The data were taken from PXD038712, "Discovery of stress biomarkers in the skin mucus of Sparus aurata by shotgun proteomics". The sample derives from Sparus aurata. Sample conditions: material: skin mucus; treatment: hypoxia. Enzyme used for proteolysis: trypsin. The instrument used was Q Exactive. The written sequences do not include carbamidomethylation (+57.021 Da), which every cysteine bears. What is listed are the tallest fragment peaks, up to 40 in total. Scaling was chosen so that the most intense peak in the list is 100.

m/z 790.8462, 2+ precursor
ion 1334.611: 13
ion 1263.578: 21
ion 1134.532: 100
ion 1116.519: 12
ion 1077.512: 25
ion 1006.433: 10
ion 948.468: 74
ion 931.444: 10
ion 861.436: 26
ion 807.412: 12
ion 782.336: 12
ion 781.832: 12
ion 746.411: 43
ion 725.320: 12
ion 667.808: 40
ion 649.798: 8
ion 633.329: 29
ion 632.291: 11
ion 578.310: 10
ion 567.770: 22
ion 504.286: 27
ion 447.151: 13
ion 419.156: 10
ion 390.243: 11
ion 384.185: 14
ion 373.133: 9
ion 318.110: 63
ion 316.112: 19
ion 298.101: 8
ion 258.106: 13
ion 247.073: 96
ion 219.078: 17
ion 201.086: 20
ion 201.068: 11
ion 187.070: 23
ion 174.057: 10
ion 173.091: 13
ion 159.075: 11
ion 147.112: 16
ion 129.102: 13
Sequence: MDAEGESDLENSRK
ID confidence: 99%
Other possibilities: none
Elemental formula: C61H101N19O28S | Monoisotopic mass: 1579.6784 Da | Error: -0.4 ppm | Share of listed intensity explained: 92% | Bonds covered: 12 of 13 | Protein's organism: Sparus aurata
Fragment annotation:
m/z 129.10: y1-H2O
m/z 147.11: y1
m/z 159.08: internal DA-CO
m/z 173.09: internal AE-CO
m/z 187.07: internal DA
m/z 201.09: internal AE
m/z 219.08: a2
m/z 247.07: b2
m/z 258.11: internal AEG
m/z 298.10: internal DAE-H2O
m/z 316.11: internal DAE
m/z 318.11: b3
m/z 373.13: internal DAEG
m/z 390.24: y3
m/z 419.16: a4
m/z 447.15: b4
m/z 504.29: y4
m/z 567.77: y10²⁺
m/z 632.29: y11²⁺
m/z 633.33: y5
m/z 667.81: y12²⁺
m/z 725.32: y13²⁺
m/z 746.41: y6
m/z 781.83: p-H2O²⁺
m/z 782.34: p-NH3²⁺
m/z 861.44: y7
m/z 931.44: y8-NH3
m/z 948.47: y8
m/z 1077.51: y9
m/z 1116.52: y10-H2O
m/z 1134.53: y10
m/z 1263.58: y11
m/z 1334.61: y12